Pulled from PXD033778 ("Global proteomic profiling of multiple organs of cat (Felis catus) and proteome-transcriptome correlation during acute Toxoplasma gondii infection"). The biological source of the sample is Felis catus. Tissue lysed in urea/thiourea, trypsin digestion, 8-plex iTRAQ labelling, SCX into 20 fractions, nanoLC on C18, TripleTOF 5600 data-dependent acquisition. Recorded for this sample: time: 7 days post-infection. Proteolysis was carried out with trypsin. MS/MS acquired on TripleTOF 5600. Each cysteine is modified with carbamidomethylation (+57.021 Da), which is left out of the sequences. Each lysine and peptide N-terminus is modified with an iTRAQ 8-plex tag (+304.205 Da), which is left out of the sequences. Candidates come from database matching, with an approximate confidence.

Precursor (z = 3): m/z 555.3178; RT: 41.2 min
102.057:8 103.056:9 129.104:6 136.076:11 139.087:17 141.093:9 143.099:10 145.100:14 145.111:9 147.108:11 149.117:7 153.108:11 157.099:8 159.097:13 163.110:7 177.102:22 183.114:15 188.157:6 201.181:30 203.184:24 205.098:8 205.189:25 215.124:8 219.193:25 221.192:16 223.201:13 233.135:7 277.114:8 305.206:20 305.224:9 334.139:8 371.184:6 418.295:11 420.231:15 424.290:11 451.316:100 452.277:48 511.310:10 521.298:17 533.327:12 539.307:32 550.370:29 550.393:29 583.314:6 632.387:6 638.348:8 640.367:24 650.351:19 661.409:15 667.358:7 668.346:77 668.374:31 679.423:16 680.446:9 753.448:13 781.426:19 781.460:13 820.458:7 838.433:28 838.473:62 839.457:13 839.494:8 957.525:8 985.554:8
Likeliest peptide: FSELGFEVK
Assignment confidence: 99%
Modified residues: only the fixed ones
Formula: C64[13C]14H122N16[15N]2O21
Intensity explained: 45%
Bonds covered: 8 of 8
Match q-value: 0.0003
Protein: Caspase-6 (CASP6, A0ABI7Y3V9)
Position in protein: 95-103
Measured neutral mass: 1662.932 Da
Order not fixed by the main ion series: none
Marked peaks:
277.114	internal-FE
334.139	internal-GFE
424.290	a1
451.316	y1
452.277	b1
511.310	a2
521.298	b2-H2O
539.307	b2
550.393	y2
640.367	a3
650.351	b3-H2O
661.409	y3-H2O
668.346	b3
679.423	y3
781.426	b4
820.458	b5-H2O
838.473	b5